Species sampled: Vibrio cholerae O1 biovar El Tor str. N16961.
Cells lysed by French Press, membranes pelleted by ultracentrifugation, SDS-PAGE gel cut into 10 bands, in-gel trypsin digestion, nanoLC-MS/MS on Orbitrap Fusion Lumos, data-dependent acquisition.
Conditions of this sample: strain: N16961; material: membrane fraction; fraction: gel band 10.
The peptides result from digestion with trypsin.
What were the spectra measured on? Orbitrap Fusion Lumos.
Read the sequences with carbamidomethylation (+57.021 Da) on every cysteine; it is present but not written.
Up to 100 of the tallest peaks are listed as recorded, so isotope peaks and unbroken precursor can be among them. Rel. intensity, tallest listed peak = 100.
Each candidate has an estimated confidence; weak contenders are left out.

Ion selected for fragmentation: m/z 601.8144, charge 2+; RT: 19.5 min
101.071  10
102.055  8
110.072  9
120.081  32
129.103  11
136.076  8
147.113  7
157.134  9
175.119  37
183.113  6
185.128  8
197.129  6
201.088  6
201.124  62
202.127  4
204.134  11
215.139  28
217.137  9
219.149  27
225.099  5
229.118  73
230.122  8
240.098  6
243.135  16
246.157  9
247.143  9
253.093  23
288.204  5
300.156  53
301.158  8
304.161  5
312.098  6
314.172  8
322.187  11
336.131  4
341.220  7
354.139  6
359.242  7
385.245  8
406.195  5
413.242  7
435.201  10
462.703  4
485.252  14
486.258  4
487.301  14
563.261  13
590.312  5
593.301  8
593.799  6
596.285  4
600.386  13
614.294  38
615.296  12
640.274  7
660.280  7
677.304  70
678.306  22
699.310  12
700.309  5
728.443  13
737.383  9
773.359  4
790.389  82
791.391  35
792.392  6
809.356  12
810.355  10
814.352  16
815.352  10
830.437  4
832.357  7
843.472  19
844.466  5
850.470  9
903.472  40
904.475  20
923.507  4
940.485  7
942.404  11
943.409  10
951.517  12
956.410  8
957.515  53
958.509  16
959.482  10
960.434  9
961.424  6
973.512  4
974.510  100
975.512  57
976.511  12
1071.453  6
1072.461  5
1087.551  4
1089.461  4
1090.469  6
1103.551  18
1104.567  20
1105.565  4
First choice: VEALLNQMER - high
Elemental formula: C50H87N15O17S; Calculated mass: 1201.6125 Da; Taxon: Vibrio cholerae; Measured neutral mass: 1201.614 Da; Stretches of unproven order: none
Annotation: 974.510 y8, 790.389 y6, 229.118 b2, 677.304 y5, 201.124 a2, 975.512 y8 13C, 300.156 b3, 903.472 y7, 175.119 y1, 791.391 y6 13C, 678.306 y5 13C, 904.475 y7 13C, 1103.551 y9, 563.261 y4, 976.511 y8 13C2, 435.201 y3, 101.071 imm(Q), 157.134 internal AL-CO, 102.055 imm(E), 593.301 prec-NH3 2+, 230.122 b2 13C, 301.158 b3 13C, 314.172 internal EAL, 185.128 internal AL, 385.245 a4, 660.280 y5-NH3, 413.242 b4, 341.220 internal LLN, 593.799 prec-NH3 2+ 13C, 792.392 y6 13C2, 201.088 internal EA, 304.161 y2, 202.127 a2 13C, 773.359 y6-NH3
Probably co-isolated: VFNDQLQLAR/2 at m/z 602.33, with 246.157 y2, 247.143 b2, 359.242 y3, 487.301 y4, 600.386 y5, 728.443 y6, 843.472 y7, 957.515 y8